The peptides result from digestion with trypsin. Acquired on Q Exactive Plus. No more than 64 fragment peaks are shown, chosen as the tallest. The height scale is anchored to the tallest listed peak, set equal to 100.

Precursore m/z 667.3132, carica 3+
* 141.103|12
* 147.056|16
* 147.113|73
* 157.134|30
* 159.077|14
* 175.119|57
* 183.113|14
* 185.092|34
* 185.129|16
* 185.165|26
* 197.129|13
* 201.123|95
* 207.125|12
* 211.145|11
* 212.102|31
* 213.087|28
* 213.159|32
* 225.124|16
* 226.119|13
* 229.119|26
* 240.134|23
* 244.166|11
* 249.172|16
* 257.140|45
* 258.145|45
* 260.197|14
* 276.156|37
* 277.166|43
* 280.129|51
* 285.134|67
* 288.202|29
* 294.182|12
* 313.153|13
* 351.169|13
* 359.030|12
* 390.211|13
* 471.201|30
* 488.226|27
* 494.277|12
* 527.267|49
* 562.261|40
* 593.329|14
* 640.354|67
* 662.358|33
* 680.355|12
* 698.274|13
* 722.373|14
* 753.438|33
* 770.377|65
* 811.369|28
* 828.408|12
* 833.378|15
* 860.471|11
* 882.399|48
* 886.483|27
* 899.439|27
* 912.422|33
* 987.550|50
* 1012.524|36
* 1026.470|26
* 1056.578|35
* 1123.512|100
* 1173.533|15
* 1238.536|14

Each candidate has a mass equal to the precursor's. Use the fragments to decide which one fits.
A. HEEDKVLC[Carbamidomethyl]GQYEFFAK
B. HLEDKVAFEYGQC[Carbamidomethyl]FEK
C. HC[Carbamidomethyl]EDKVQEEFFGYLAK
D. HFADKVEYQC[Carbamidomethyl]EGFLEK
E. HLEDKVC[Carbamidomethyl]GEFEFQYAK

HFADKVEYQC[Carbamidomethyl]EGFLEK, candidate D. How many b and y ions match? 2 for A, 3 for B, 1 for C, 8 for D and 3 for E.

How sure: 0.99
Assigned peaks: 147.113 y1; 285.134 b2; 882.399 y7; 258.145 y2-H2O; 257.140 a2; 276.156 y2; 471.201 b4; 1173.533 y9; 593.329 y5; 722.373 y6; 680.355 b6-H2O